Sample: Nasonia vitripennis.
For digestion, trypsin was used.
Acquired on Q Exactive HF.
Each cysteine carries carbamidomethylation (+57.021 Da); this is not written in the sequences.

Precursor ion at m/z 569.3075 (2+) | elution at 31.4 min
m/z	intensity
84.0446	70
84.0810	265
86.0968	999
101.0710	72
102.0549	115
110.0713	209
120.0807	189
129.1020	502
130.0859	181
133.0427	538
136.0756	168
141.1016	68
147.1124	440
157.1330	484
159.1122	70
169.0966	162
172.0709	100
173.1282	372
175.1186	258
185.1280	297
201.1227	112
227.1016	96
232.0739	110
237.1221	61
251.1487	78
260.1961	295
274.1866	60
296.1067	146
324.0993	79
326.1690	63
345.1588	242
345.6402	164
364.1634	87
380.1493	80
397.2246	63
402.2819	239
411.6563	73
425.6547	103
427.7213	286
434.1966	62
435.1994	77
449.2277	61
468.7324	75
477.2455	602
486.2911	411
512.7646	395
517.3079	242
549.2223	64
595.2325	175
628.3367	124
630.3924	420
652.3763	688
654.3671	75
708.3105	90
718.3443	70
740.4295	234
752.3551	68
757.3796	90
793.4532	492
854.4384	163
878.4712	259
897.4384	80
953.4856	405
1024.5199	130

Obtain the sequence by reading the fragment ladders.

Charge 2+ and m/z 569.3075 put the neutral mass of the precursor at 1136.600 Da.

y fragments, read from the C-terminus, starting with one water and one proton (19.018):
y1 175.1186: +156.1008 = R
y2 274.1866: +99.0680 = V
y3 402.2819: +128.0953 = K
y4 517.3079: +115.0260 = D
y5 630.3924: +113.0845 = L/I
y6 793.4532: +163.0608 = Y
y7 953.4856: +160.0324 = C(+57.02)
y8 1024.5199: +71.0343 = A
Mass difference, last y ion to MH+: 113.09 = L/I

b fragments, read from the N-terminus, starting with one proton (1.007):
b2 185.1280: +184.1207 = a gap that could be A + L/I
b3 345.1588: +160.0308 = C(+57.02)

The match is LACYIDKVR (calculated mass 1136.601 Da). The ladders do not distinguish L from I.

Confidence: 99%
Peak annotations: 84.08 imm(K-NH3), 86.10 imm(L/I), 133.04 imm(C(cam)), 136.08 imm(Y), 157.13 a2, 175.12 y1, 185.13 b2, 232.07 int. AC, 274.19 y2, 296.11 int. CY-CO, 324.10 int. CY, 345.16 b3, 402.28 y3, 468.73 y7-NH3++, 477.25 y7++, 512.76 y8++, 517.31 y4, 630.39 y5, 793.45 y6, 953.49 y7, 1024.52 y8
Likely also present: HWHNDCFICAGCK, charge 3, m/z 568.90; its peaks: 147.11 y1, 364.16 y3, 435.20 y4, 595.23 y5, 708.31 y6